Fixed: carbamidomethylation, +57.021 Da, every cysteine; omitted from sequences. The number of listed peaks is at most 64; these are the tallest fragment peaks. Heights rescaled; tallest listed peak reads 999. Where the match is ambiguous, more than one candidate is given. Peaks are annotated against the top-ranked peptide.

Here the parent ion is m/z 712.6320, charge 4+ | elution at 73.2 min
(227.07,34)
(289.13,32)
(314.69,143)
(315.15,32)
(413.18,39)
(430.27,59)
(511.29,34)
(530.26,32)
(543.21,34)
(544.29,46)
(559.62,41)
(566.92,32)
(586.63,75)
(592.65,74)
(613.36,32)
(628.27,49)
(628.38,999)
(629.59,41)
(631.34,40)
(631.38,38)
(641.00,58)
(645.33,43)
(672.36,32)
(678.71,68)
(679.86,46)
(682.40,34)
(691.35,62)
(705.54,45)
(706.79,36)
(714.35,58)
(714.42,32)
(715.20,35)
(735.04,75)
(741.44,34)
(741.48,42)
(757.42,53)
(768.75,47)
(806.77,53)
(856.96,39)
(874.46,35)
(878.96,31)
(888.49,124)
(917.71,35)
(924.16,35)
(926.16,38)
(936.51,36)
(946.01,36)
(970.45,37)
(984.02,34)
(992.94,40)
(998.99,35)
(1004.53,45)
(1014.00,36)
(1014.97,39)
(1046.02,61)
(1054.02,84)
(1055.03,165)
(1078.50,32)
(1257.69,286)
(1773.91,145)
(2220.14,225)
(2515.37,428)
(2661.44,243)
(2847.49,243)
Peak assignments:
430.27: y4
628.38: y6 +PT
314.69: y6(2+)
946.01: y17(2+)
768.75: y21(3+)
1257.69: y23(2+) +PI
2661.44: y24 +F
926.16: y25(3+) +D
544.29: b5
1054.02: b19(2+)
2220.14: b20 +I
413.18: b4-H2O
2847.49: precursor
511.29: internal-PIGDK
Leading candidate: ADFPIGDKLNGEIDHIENKIPTAIAR
Estimated probability: 90%
Mods: none
Formula: C126H203N35O40
Intensity explained: 47%
Backbone bonds with an ion: 8 of 25
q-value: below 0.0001
Observed mass: 2846.499 Da

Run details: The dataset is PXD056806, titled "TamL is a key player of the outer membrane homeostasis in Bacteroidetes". The sample under study is from Flavobacterium johnsoniae. Protease: trypsin. For these measurements the instrument was timsTOF Pro.